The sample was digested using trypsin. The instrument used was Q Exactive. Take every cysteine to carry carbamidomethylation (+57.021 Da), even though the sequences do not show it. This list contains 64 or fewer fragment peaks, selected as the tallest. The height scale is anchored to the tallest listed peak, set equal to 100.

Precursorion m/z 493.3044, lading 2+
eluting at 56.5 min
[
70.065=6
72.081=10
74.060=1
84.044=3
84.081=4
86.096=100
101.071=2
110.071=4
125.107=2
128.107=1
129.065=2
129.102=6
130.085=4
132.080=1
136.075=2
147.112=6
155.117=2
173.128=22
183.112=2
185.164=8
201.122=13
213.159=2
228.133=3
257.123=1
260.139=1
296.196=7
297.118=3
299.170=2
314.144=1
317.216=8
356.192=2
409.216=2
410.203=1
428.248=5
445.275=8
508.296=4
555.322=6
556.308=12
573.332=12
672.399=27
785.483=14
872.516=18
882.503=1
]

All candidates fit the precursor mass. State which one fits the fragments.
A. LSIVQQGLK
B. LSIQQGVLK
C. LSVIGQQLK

LSIVQQGLK, choice A.

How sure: very high
Ion assignments: 72.081 [imm. V]; 84.044 [imm. Q-NH3]; 84.081 [imm. K-NH3]; 86.096 [imm. L/I]; 101.071 [imm. Q]; 129.102 [y1-H2O]; 130.085 [y1-NH3]; 147.112 [y1]; 173.128 [a2]; 183.112 [b2-H2O]; 185.164 [internal IV-CO]; 201.122 [b2]; 213.159 [internal IV]; 228.133 [internal VQ]; 257.123 [internal QQ]; 296.196 [b3-H2O]; 299.170 [internal QGL]; 314.144 [internal QQG]; 317.216 [y3]; 356.192 [internal VQQ]; 428.248 [y4-NH3]; 445.275 [y4]; 556.308 [y5-NH3]; 573.332 [y5]; 672.399 [y6]; 785.483 [y7]; 872.516 [y8]